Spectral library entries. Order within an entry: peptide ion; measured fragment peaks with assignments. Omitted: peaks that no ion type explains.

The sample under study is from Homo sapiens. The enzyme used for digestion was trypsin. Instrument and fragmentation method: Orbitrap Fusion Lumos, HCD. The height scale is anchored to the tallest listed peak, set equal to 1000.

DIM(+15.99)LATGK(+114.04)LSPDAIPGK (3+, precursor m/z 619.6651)
201.123 ... 388 a2
204.134 ... 54 y2
229.118 ... 102 b2
233.131 ... 49 IM(+15.99)-CO internal
261.126 ... 86 IM(+15.99) internal
301.187 ... 1000 y3
332.163 ... 61 M(+15.99)LA internal
349.198 ... 188 y7 2+
376.154 ... 230 b3
414.264 ... 60 y4
489.242 ... 91 b4
514.297 ... 63 TGK(+114.04)L internal
560.272 ... 67 b5
643.303 ... 65 b6-H2O
697.391 ... 288 y7
784.419 ... 187 y8
897.498 ... 156 y9
Probability: 99%